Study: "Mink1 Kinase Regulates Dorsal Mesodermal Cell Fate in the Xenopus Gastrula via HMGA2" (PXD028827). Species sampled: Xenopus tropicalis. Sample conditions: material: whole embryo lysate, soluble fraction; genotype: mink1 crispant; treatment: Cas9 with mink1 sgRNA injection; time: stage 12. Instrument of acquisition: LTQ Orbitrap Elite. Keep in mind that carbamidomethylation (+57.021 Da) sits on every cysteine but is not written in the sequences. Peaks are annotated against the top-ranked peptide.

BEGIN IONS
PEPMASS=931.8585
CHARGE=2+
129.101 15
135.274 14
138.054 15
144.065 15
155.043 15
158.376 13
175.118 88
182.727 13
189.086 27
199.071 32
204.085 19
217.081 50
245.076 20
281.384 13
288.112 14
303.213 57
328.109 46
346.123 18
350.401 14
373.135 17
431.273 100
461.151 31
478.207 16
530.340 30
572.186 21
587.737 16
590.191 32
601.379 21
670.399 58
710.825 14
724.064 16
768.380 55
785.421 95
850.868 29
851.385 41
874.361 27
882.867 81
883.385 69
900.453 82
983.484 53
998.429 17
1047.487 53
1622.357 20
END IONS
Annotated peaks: 175.12: y1, 303.21: y2, 431.27: y3, 530.34: y4, 601.38: y5, 768.38: y6, 883.39: y7, 998.43: y8, 874.36: y14^2, 217.08: b2, 346.12: b3, 461.15: b4, 590.19: b5, 670.40: y6-98, 785.42: y7-98, 900.45: y8-98, 1047.49: y9-98, 199.07: b2-18, 328.11: b3-18, 572.19: b5-18, 189.09: a2, 882.87: p-98^2, 245.08: internal ED, 373.14: internal DEQ
Call: DTEDEQM(+15.99)DDS(+79.97)AVQKR
ID confidence: 99%
Mods: oxidation on M7 and phosphorylation on S10
Elemental formula: C68H112N21O36PS
Calculated mass: 1861.7037 Da
Measured neutral mass: 1861.702 Da
Residues whose order the peaks leave open: Q6-M7